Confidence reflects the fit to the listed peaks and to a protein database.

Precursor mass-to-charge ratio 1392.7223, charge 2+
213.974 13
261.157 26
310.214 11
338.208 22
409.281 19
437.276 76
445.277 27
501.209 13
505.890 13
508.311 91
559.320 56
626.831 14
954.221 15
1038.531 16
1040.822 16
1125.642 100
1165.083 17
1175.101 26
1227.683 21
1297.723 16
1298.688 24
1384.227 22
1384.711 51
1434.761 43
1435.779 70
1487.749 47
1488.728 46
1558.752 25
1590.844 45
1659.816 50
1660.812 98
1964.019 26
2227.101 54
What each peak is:
261.157 → y2
310.214 → a3
338.208 → b3
409.281 → a4
437.276 → b4
445.277 → y4
501.209 → AWQD internal
508.311 → b5
559.320 → y5
1125.642 → y10
1297.723 → y12
1384.227 → p-NH3++
1434.761 → y13
1487.749 → b13
1558.752 → b14
1590.844 → y15
1659.816 → b15
1660.812 → b15 isotope
Peptide matches:
* [Gln->pyro-Glu]-QLLVAWQDQEGVHATPENLINALNK - 0.90
Molecular formula: C124H194N34O39 | Bonds covered: 11 of 24 | Taxon: Homo sapiens | Precursor neutral mass: 2783.430 Da | Order taken from the database: Q1-L3, W6-E10, G11-V12, P16-I20, A22-L23, N24-K25

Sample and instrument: The biological material was derived from Homo sapiens. The sample: strain: U2OS; treatment: hydroxyurea; time: 24 h; extract: His10-SUMO-2 conjugate purification (denaturing). Digestion of the proteins employed trypsin. Fragmentation | HCD.